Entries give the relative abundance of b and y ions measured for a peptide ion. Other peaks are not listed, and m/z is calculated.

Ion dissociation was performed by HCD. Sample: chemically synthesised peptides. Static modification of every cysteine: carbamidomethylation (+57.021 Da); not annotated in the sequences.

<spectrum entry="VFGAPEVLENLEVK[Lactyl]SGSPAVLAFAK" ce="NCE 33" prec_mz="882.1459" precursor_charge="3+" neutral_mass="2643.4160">
<mz>147.113 183.113 218.150 247.144 275.173 304.166 365.218 375.203 408.753 436.255 472.255 549.340 601.298 624.353 648.408 700.366 719.445 813.451 816.498 903.530 942.493 960.551 1047.583 1056.536 1169.620 1247.699 1298.663 1346.768 1397.731 1475.810</mz>
<intensity>10.7 4.2 14.7 24.8 3.0 64.8 20.9 16.4 8.7 27.7 3.5 33.0 13.2 5.2 11.3 19.2 7.4 11.0 61.7 16.8 11.8 60.5 100.0 16.5 10.8 42.9 11.8 15.9 8.2 6.5</intensity>
<annotation>"y1" "y3 2+" "y2" "b2" "y5 2+" "b3" "y3" "b4" "y8 2+" "y4" "b5" "y5" "b6" "y12 2+" "y6" "b7" "y7" "b8" "y8" "y9" "b9" "y10" "y11" "b10" "b11" "y12" "b12" "y13" "b13" "y14"</annotation>
</spectrum>

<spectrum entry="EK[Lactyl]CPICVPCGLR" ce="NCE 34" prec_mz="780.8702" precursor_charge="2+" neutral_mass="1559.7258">
<mz>175.119 288.203 330.166 345.224</mz>
<intensity>64.6 14.6 100.0 8.9</intensity>
<annotation>"y1" "y2" "b2" "y3"</annotation>
</spectrum>

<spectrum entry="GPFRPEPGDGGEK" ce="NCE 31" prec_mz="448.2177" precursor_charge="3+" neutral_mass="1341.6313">
<mz>147.113 155.081 229.629 276.155 278.156 302.150 330.153 333.177 342.677 390.198 391.203 394.675 419.714 443.201 458.251 477.227 505.225 505.738 521.252 534.249 555.304 562.247 594.786 643.312 659.299 684.346 788.342 838.421 885.395 953.448 1010.469 1067.490</mz>
<intensity>30.2 40.9 2.0 2.0 3.3 9.4 33.7 3.0 16.1 28.3 15.6 0.9 2.8 0.2 14.9 0.8 10.0 1.0 10.4 2.4 2.7 30.9 100.0 3.1 42.3 27.1 0.9 1.6 9.3 0.1 0.2 0.6</intensity>
<annotation>"y1" "b2" "b4 2+" "y2" "b5 2+" "b3" "y7 2+" "y3" "b6 2+" "y4" "b7 2+" "y8 2+" "b8 2+" "y9 2+" "b4" "b9 2+" "y5" "b10 2+" "y10 2+" "b11 2+" "b5" "y6" "y11 2+" "y12 2+" "y7" "b6" "y8" "b8" "y9" "b9" "b10" "b11"</annotation>
</spectrum>